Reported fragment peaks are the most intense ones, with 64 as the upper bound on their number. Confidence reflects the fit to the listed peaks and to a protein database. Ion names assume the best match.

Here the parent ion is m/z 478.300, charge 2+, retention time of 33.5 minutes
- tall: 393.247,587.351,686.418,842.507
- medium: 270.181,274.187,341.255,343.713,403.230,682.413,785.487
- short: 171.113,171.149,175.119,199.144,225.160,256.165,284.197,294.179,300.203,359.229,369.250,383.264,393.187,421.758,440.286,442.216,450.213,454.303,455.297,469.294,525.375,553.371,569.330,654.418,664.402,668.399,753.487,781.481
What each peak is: 175.119 is y1 +R | 274.187 is y2 +V | 403.230 is y3 +E | 587.351 is y4 +K[Propionyl] | 294.179 is y4²⁺ | 686.418 is y5 +V | 343.713 is y5²⁺ | 785.487 is y6 +V | 393.247 is y6²⁺ | 842.507 is y7 +G | 421.758 is y7²⁺ | 171.113 is b2 +IG | 270.181 is b3 +V | 369.250 is b4 +V | 553.371 is b5 +K[Propionyl] | 682.413 is b6 +E | 781.481 is b7 +V | 664.402 is b6-H2O | 341.255 is a4 | 525.375 is a5 | 654.418 is a6 | 753.487 is a7 | 469.294 is prec-H2O²⁺ | 171.149 is int. VV-CO | 199.144 is int. VV | 256.165 is int. GVV | 284.197 is int. VK[Propionyl] | 383.264 is int. VVK[Propionyl] | 440.286 is int. GVVK[Propionyl]
Potential peptides:
1. IGVVK[Propionyl]EVR [strong]
Mods: propionylation on K5
Theoretical neutral mass: 954.5862 Da
Intensity explained: 95%
Bonds covered: 7 of 7
Precursor neutral mass: 954.585 Da
Residues whose order the peaks leave open: none

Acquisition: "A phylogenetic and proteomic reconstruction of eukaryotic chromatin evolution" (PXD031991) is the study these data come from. Recorded for this sample: organism: Acanthamoeba castellanii; extract: acid-extracted histones. The peptides come from proteins digested with trypsin. The instrument in this experiment was Orbitrap Fusion Lumos; ions were fragmented by CID.